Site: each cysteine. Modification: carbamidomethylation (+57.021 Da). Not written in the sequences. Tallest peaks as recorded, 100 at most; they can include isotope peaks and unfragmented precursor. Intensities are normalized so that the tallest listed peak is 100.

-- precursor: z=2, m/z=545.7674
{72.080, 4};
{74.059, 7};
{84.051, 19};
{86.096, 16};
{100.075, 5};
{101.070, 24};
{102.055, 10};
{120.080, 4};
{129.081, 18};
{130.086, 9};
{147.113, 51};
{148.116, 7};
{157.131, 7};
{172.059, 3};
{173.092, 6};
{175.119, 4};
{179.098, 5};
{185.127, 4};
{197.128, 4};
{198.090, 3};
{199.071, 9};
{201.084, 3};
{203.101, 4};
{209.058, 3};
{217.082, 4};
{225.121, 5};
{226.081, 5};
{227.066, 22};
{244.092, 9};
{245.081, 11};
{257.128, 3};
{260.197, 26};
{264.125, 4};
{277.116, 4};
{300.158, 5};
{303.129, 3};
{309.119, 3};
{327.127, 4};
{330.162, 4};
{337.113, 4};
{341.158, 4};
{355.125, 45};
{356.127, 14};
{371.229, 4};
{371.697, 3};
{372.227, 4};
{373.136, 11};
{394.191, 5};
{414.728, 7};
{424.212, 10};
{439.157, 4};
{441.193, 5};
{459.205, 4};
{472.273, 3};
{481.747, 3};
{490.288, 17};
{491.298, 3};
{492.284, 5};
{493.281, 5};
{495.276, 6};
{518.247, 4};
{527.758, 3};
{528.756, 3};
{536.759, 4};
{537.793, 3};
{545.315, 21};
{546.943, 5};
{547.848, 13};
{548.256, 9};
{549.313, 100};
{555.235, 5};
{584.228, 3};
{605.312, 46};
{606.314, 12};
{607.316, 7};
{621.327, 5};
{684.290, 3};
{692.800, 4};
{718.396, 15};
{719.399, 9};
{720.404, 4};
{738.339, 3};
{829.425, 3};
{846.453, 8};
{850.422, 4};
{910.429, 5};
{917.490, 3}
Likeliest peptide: EDQLDTELK 99%
Molecular formula: C45H75N11O20
Error: +1.2 ppm
Cleavages seen: 6 of 8
Protein match: 5-methyltetrahydropteroyltriglutamate--homocysteine methyltransferase (metE, A0ABR6VC19)
Residues: 339-347
Residues whose order the peaks leave open: E1-D2, T6-E7
Marked peaks: 147.11 y1, 260.20 y2, 490.29 y4, 605.31 y5, 718.40 y6, 846.45 y7, 245.08 b2, 373.14 b3, 371.23 y3-H2O, 472.27 y4-H2O, 829.43 y7-NH3, 414.73 y7-H2O(2+), 227.07 b2-H2O, 355.13 b3-H2O, 584.23 b5-NH3, 684.29 b6-H2O, 102.06 a1, 217.08 a2, 536.76 prec-H2O(2+), 244.09 int. DQ, 459.21 int. LDTE, 74.06 Imm-T, 86.10 Imm-L/I, 101.07 Imm-Q, 148.12 y1 13C, 356.13 b3-H2O 13C, 606.31 y5 13C, 607.32 y5 13C2, 719.40 y6 13C, 720.40 y6 13C2

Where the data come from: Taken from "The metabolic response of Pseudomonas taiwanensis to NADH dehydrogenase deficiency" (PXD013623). The sample originates from Pseudomonas taiwanensis. Enzyme: trypsin. Tandem mass spectra were obtained on 6550 iFunnel Q-TOF LC/MS.